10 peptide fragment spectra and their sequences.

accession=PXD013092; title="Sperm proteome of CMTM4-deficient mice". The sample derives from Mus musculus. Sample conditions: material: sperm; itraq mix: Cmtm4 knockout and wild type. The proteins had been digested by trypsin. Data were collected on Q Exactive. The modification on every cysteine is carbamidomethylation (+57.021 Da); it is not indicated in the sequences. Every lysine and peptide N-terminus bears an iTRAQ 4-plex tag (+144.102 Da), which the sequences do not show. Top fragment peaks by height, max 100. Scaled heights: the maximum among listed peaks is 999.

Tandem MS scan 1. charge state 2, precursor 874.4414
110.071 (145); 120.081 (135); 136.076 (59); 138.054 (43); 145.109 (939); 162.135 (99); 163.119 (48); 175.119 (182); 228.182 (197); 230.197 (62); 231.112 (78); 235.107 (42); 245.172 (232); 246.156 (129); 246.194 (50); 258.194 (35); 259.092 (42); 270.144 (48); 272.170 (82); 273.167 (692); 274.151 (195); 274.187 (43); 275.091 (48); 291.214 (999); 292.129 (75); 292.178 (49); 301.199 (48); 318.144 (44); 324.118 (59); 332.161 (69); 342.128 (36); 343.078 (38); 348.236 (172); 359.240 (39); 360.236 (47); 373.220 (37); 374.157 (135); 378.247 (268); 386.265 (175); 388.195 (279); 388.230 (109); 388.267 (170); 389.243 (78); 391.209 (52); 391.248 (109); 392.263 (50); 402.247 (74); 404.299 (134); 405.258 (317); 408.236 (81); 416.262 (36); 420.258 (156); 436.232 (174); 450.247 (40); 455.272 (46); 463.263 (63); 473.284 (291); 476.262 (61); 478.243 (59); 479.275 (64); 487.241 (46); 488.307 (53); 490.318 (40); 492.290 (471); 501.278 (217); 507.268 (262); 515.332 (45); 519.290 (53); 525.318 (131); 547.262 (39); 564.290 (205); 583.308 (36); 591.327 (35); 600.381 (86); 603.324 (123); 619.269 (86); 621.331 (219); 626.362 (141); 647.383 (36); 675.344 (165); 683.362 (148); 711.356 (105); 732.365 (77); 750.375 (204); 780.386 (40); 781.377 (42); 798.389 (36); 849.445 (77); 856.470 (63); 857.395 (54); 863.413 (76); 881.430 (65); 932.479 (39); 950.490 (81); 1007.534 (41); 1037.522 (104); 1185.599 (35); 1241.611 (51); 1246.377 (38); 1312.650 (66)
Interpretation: QYAGFSTVEESNK
Reliability: high
Modified residues: only the fixed ones | Precursor error: +0.8 ppm
Marked peaks:
* 291.214 = y1
* 405.258 = y2
* 492.290 = y3
* 621.331 = y4
* 750.375 = y5
* 849.445 = y6
* 950.490 = y7
* 1037.522 = y8
* 1241.611 = y10
* 1312.650 = y11
* 273.167 = b1
* 436.232 = b2
* 507.268 = b3
* 564.290 = b4
* 711.356 = b5
* 798.389 = b6
* 274.187 = y1-NH3
* 388.230 = y2-NH3
* 603.324 = y4-H2O
* 732.365 = y5-H2O
* 932.479 = y7-H2O
* 547.262 = b4-NH3
* 780.386 = b6-H2O
* 881.430 = b7-H2O
* 245.172 = a1
* 408.236 = a2
* 479.275 = a3
* 683.362 = a5
* 235.107 = internal-YA
* 259.092 = internal-EE
* 292.129 = internal-YAG
* 120.081 = imm F
* 136.076 = imm Y
* 145.109 = whole tag

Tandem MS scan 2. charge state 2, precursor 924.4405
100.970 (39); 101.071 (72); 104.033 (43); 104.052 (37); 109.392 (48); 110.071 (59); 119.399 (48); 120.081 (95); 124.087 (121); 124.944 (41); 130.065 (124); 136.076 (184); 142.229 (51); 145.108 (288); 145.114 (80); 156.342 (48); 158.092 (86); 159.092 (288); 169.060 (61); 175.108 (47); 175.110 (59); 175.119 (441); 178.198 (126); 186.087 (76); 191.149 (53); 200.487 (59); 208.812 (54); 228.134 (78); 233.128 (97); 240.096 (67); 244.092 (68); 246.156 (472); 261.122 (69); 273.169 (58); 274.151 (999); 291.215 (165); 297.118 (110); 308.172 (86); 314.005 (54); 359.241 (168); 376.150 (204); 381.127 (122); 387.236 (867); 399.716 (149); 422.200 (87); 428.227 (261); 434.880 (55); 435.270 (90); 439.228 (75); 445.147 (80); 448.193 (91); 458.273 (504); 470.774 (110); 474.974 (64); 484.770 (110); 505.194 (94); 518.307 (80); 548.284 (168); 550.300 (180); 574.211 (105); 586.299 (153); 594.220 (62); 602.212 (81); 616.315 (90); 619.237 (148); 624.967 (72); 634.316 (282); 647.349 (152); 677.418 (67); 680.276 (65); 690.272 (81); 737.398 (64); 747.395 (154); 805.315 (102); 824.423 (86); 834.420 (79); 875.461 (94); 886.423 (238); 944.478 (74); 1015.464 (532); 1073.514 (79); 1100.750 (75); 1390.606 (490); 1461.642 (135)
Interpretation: ELAPYDENWFYTR
Reliability: high
Modified residues: only the fixed ones | Precursor error: +0.9 ppm
Marked peaks:
* 175.119 = y1
* 439.228 = y3
* 586.299 = y4
* 886.423 = y6
* 1015.464 = y7
* 1390.606 = y10
* 1461.642 = y11
* 274.151 = b1
* 387.236 = b2
* 458.273 = b3
* 158.092 = y1-NH3
* 422.200 = y3-NH3
* 246.156 = a1
* 359.241 = a2
* 233.128 = internal-PY-CO
* 244.092 = internal-EN
* 261.122 = internal-PY
* 376.150 = internal-PYD
* 505.194 = internal-PYDE
* 619.237 = internal-PYDEN
* 805.315 = internal-PYDENW
* 120.081 = imm F
* 136.076 = imm Y
* 159.092 = imm W
* 145.108 = whole tag

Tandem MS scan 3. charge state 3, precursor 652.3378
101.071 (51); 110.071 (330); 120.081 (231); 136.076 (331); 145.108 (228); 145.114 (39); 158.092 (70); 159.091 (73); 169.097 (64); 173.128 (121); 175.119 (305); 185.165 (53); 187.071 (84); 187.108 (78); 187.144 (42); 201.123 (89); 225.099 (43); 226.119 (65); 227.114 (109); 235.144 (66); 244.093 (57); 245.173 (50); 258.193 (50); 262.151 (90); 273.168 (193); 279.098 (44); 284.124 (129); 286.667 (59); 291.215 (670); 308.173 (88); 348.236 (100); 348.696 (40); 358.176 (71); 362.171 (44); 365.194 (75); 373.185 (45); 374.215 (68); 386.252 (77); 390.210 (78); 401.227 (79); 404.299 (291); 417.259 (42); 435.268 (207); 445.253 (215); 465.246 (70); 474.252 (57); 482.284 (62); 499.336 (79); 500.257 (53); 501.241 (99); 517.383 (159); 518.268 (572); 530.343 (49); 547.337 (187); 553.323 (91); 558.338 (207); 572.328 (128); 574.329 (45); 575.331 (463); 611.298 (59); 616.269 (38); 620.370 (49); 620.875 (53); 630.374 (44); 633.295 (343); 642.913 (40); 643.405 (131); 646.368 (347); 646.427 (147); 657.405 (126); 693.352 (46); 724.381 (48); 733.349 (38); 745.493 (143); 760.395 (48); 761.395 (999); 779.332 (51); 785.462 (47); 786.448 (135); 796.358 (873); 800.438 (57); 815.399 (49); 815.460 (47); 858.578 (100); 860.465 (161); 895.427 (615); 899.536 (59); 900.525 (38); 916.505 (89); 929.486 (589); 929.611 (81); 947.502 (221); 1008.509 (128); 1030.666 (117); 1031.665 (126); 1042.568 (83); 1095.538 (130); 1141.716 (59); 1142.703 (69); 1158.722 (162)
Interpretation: YGPIADVSIVYDQQSR
Reliability: high
Modified residues: only the fixed ones | Precursor error: -0.1 ppm
Marked peaks:
* 175.119 = y1
* 262.151 = y2
* 390.210 = y3
* 518.268 = y4
* 633.295 = y5
* 796.358 = y6
* 895.427 = y7
* 1008.509 = y8
* 1095.538 = y9
* 308.173 = b1
* 365.194 = b2
* 575.331 = b4
* 646.368 = b5
* 761.395 = b6
* 860.465 = b7
* 947.502 = b8
* 158.092 = y1-NH3
* 373.185 = y3-NH3
* 500.257 = y4-H2O
* 501.241 = y4-NH3
* 616.269 = y5-NH3
* 779.332 = y6-NH3
* 929.486 = b8-H2O
* 1042.568 = b9-H2O
* 547.337 = a4
* 169.097 = internal-VS-H2O
* 173.128 = internal-SI-CO
* 187.071 = internal-AD
* 187.108 = internal-VS
* 201.123 = internal-SI
* 244.093 = internal-DQ
* 279.098 = internal-YD
* 101.071 = imm Q
* 136.076 = imm Y
* 145.108 = whole tag

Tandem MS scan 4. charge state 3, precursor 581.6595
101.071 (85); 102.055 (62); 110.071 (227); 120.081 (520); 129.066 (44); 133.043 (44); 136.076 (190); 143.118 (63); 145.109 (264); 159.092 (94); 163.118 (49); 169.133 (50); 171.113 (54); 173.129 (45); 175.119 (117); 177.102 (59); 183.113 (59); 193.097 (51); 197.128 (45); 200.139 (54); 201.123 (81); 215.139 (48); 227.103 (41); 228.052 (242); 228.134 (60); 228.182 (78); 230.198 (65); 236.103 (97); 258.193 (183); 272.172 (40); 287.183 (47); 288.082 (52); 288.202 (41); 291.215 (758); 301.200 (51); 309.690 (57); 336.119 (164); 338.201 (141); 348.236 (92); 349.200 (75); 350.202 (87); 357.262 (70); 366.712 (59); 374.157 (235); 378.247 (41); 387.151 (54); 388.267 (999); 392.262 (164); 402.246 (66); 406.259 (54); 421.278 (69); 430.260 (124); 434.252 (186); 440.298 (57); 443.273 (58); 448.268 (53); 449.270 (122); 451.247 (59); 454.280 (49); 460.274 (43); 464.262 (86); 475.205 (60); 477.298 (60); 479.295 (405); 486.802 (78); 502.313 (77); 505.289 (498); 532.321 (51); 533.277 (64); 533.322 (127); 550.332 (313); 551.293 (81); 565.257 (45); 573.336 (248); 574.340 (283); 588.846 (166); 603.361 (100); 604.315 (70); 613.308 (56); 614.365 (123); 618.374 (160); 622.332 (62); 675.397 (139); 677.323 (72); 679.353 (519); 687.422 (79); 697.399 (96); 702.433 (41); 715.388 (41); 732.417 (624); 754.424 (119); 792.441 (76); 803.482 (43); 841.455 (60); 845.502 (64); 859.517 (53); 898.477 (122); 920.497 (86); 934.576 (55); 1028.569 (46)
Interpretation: AAFALGGLGSGFASTK
Reliability: high
Modified residues: only the fixed ones | Precursor error: -2.3 ppm
Marked peaks:
* 291.215 = y1
* 392.262 = y2
* 479.295 = y3
* 550.332 = y4
* 697.399 = y5
* 349.200 = y5^2+
* 754.424 = y6
* 841.455 = y7
* 898.477 = y8
* 287.183 = b2
* 434.252 = b3
* 505.289 = b4
* 618.374 = b5
* 675.397 = b6
* 732.417 = b7
* 845.502 = b8
* 532.321 = y4-H2O
* 1028.569 = b11-H2O
* 406.259 = a3
* 477.298 = a4
* 228.134 = internal-LGG
* 120.081 = imm F
* 145.109 = whole tag

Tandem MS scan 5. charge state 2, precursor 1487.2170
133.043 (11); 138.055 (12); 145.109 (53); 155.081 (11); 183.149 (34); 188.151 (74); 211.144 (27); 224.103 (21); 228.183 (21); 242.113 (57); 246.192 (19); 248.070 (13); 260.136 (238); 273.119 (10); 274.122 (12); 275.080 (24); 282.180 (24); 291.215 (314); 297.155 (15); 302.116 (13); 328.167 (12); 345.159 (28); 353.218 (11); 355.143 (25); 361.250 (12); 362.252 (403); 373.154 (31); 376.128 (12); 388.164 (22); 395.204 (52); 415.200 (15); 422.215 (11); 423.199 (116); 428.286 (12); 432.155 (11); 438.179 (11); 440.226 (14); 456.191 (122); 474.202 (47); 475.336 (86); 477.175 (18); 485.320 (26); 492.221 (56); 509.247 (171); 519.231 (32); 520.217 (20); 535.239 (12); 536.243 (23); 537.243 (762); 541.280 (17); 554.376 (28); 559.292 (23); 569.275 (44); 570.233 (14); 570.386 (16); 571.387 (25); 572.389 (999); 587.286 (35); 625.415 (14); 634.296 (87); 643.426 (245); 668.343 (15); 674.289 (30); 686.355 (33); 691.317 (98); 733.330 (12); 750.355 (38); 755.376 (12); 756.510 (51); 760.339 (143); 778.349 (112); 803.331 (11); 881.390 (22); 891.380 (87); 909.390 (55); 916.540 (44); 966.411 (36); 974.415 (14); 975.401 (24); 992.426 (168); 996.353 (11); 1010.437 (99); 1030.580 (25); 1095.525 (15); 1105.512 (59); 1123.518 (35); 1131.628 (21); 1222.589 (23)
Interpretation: DYNPGSMTIVSNASCTTNCLAPLAK
Reliability: high
Modified residues: only the fixed ones | Precursor error: -3.1 ppm
Marked peaks:
* 291.215 = y1
* 362.252 = y2
* 475.336 = y3
* 572.389 = y4
* 643.426 = y5
* 756.510 = y6
* 916.540 = y7
* 1030.580 = y8
* 1131.628 = y9
* 260.136 = b1
* 423.199 = b2
* 537.243 = b3
* 634.296 = b4
* 691.317 = b5
* 778.349 = b6
* 909.390 = b7
* 1010.437 = b8
* 1123.518 = b9
* 1222.589 = b10
* 554.376 = y4-H2O
* 519.231 = b3-H2O
* 520.217 = b3-NH3
* 674.289 = b5-NH3
* 760.339 = b6-H2O
* 891.380 = b7-H2O
* 992.426 = b8-H2O
* 1105.512 = b9-H2O
* 395.204 = a2
* 509.247 = a3
* 750.355 = a6
* 881.390 = a7
* 1095.525 = a9
* 155.081 = internal-PG
* 183.149 = internal-PL-CO
* 211.144 = internal-PL
* 224.103 = internal-PGS-H2O
* 242.113 = internal-PGS
* 248.070 = internal-SC
* 273.119 = internal-SNA
* 274.122 = internal-CL
* 275.080 = internal-NC
* 282.180 = internal-LAP
* 345.159 = internal-CLA
* 353.218 = internal-APLA
* 373.154 = internal-PGSM
* 376.128 = internal-TNC
* 388.164 = internal-NCL
* 474.202 = internal-PGSMT
* 477.175 = internal-CTTN
* 587.286 = internal-PGSMTI
* 133.043 = imm C(cam)
* 145.109 = whole tag

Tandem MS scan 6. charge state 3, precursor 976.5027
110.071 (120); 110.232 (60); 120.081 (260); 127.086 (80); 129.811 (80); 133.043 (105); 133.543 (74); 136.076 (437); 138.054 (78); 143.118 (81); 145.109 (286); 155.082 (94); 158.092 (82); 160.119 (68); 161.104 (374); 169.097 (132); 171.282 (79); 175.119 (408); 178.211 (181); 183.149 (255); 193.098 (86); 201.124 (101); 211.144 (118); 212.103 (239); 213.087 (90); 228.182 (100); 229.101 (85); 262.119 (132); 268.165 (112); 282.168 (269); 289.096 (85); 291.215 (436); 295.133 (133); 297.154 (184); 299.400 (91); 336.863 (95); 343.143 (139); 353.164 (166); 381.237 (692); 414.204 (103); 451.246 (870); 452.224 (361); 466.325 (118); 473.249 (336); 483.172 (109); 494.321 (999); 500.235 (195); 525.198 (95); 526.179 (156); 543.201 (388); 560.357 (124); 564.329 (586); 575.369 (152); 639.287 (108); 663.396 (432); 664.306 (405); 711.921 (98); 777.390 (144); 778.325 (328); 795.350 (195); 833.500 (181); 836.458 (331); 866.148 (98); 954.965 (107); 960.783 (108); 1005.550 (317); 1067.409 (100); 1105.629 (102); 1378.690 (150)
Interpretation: HVIPMNPNTDDLFNAVGDGIVLCK
Reliability: fairly high
Modified residues: only the fixed ones | Precursor error: -2.1 ppm
Marked peaks:
* 291.215 = y1
* 451.246 = y2
* 564.329 = y3
* 663.396 = y4
* 833.500 = y6
* 1005.550 = y8
* 282.168 = b1
* 381.237 = b2
* 494.321 = b3
* 836.458 = b6
* 466.325 = a3
* 343.143 = internal-PMN
* 543.201 = internal-PNTDD
* 110.071 = imm H
* 120.081 = imm F
* 133.043 = imm C(cam)
* 145.109 = whole tag

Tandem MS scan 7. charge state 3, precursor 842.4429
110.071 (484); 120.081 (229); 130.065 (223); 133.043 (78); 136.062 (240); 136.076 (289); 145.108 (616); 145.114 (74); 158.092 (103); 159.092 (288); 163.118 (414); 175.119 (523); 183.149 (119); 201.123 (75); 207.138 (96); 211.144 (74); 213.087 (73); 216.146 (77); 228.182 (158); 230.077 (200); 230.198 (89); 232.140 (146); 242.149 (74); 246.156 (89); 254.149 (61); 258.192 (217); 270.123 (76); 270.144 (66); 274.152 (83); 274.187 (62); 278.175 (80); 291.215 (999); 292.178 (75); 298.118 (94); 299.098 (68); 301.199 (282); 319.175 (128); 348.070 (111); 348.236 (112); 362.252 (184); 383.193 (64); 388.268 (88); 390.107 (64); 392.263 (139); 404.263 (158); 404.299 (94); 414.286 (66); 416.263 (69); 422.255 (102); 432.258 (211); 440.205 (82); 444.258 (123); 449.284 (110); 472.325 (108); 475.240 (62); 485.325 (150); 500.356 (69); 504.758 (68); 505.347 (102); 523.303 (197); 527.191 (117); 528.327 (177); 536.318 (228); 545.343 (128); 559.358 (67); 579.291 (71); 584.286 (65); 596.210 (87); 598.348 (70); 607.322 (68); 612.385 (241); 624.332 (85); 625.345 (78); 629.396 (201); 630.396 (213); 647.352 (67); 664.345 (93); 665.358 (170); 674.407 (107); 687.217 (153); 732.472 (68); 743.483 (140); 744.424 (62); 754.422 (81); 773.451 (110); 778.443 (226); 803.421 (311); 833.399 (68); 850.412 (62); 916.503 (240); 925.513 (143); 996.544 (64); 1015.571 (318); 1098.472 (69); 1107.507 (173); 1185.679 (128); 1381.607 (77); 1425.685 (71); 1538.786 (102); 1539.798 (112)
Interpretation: SSILLDVKPWDDETDMTK
Reliability: high
Modified residues: only the fixed ones | Precursor error: -1.1 ppm
Marked peaks:
* 291.215 = y1
* 392.263 = y2
* 523.303 = y3
* 1098.472 = y8
* 1381.607 = y10
* 232.140 = b1
* 319.175 = b2
* 432.258 = b3
* 545.343 = b4
* 773.451 = b6
* 274.187 = y1-NH3
* 850.412 = y6-H2O
* 612.385 = b9-H2O^2+
* 404.263 = a3
* 159.092 = imm W
* 145.108 = whole tag

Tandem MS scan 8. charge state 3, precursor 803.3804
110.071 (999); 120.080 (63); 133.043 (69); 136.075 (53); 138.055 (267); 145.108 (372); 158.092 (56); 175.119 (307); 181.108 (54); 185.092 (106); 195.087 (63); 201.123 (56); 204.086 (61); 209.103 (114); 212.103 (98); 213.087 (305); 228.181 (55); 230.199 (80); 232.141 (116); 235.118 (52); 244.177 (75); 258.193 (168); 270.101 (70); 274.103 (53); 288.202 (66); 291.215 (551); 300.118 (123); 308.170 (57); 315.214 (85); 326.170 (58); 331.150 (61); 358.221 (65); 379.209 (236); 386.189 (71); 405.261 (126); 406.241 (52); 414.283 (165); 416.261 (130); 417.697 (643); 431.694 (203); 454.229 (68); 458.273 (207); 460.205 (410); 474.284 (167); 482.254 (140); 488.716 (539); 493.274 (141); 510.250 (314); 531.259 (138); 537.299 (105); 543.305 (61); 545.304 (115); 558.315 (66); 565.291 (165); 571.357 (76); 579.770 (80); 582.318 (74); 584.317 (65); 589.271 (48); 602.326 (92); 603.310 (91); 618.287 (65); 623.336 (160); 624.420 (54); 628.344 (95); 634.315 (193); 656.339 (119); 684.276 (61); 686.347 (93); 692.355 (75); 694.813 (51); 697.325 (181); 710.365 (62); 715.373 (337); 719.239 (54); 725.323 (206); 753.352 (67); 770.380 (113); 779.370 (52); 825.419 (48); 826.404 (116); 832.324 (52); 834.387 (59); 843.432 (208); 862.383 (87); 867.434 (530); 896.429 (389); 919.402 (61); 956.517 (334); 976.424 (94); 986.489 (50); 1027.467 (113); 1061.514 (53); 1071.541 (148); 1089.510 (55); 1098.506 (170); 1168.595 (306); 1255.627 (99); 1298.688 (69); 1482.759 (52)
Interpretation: IFCCHGGLSPDLQSM[Oxidation]EQIR
Reliability: high
Modified residues: oxidation on M15 | Precursor error: -0.5 ppm
Marked peaks:
* 175.119 = y1
* 288.202 = y2
* 416.261 = y3
* 545.304 = y4
* 779.370 = y6
* 258.193 = b1
* 405.261 = b2
* 565.291 = b3
* 725.323 = b4
* 862.383 = b5
* 431.694 = b5^2+
* 919.402 = b6
* 460.205 = b6^2+
* 976.424 = b7
* 488.716 = b7^2+
* 1089.510 = b8
* 694.813 = b11^2+
* 158.092 = y1-NH3
* 628.344 = y5-CH4SO
* 715.373 = y6-CH4SO
* 843.432 = y7-CH4SO
* 956.517 = y8-CH4SO
* 1071.541 = y9-CH4SO
* 1168.595 = y10-CH4SO
* 1255.627 = y11-CH4SO
* 1482.759 = y14-CH4SO
* 579.770 = b9-H2O^2+
* 230.199 = a1
* 537.299 = a3
* 697.325 = a4
* 834.387 = a5
* 1061.514 = a8
* 300.118 = internal-SPD
* 326.170 = internal-PDL
* 454.229 = internal-PDLQ
* 110.071 = imm H
* 120.080 = imm F
* 133.043 = imm C(cam)
* 145.108 = whole tag

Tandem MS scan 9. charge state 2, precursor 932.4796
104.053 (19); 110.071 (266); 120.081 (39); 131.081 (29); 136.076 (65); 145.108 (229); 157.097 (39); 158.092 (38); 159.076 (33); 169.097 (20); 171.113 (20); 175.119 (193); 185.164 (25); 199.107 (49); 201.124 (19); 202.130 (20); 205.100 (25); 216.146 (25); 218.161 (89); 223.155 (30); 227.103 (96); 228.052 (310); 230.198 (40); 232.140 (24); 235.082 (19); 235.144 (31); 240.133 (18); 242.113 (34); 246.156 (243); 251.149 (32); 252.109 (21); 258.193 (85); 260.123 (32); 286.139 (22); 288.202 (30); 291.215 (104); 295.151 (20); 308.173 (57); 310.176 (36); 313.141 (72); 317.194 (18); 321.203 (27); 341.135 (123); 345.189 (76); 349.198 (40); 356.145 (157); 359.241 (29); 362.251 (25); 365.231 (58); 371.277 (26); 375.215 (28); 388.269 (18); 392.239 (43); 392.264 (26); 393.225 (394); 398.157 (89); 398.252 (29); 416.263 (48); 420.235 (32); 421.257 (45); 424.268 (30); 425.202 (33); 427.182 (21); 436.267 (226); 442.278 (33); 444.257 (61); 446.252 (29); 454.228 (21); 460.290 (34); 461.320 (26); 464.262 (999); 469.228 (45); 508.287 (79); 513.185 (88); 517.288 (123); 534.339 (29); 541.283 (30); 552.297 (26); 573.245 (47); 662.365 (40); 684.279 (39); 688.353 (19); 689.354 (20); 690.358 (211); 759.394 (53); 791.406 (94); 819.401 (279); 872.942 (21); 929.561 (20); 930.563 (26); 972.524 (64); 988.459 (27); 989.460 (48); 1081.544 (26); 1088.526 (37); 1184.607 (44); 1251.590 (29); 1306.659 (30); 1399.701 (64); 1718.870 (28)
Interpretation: YLMQPDGLAVDWVGR
Reliability: fairly high
Modified residues: only the fixed ones | Precursor error: -1.3 ppm
Marked peaks:
* 175.119 = y1
* 232.140 = y2
* 517.288 = y4
* 972.524 = y9
* 1184.607 = y11
* 308.173 = b1
* 421.257 = b2
* 552.297 = b3
* 158.092 = y1-NH3
* 759.394 = b5-H2O
* 104.053 = imm M
* 136.076 = imm Y
* 145.108 = whole tag

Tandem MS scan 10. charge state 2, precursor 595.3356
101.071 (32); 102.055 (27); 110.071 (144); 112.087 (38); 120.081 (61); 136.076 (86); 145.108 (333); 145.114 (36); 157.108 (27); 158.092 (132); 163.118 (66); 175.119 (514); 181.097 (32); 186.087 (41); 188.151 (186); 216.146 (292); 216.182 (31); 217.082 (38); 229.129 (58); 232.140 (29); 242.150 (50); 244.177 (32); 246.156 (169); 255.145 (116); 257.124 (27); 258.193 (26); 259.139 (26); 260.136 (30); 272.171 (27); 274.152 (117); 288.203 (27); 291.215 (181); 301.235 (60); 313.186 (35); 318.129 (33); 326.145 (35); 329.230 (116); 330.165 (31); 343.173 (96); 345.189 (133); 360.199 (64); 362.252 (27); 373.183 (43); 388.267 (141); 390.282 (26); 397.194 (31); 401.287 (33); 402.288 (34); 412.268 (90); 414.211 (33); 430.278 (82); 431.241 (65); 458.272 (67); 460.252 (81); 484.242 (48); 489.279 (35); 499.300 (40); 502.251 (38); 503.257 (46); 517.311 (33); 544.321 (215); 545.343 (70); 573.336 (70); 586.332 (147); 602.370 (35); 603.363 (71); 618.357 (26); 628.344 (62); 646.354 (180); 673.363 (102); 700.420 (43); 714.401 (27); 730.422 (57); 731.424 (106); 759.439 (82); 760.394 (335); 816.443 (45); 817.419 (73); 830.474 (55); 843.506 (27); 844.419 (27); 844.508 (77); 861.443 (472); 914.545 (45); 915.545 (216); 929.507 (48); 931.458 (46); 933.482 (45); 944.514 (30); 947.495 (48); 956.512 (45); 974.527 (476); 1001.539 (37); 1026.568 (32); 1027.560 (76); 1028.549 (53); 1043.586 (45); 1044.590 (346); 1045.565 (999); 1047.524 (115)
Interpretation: ALTSELANAR
Reliability: high
Modified residues: only the fixed ones | Precursor error: -1.5 ppm
Marked peaks:
* 175.119 = y1
* 246.156 = y2
* 360.199 = y3
* 431.241 = y4
* 544.321 = y5
* 673.363 = y6
* 760.394 = y7
* 861.443 = y8
* 974.527 = y9
* 216.146 = b1
* 329.230 = b2
* 430.278 = b3
* 517.311 = b4
* 646.354 = b5
* 759.439 = b6
* 830.474 = b7
* 944.514 = b8
* 157.108 = y1-H2O
* 158.092 = y1-NH3
* 229.129 = y2-NH3
* 343.173 = y3-NH3
* 414.211 = y4-NH3
* 844.419 = y8-NH3
* 956.512 = y9-H2O
* 412.268 = b3-H2O
* 499.300 = b4-H2O
* 628.344 = b5-H2O
* 188.151 = a1
* 301.235 = a2
* 402.288 = a3
* 618.357 = a5
* 586.332 = precursor-H2O^2+
* 186.087 = internal-AN
* 217.082 = internal-SE
* 257.124 = internal-ANA
* 318.129 = internal-TSE
* 330.165 = internal-SEL
* 102.055 = imm E
* 112.087 = imm R-NH3
* 145.108 = whole tag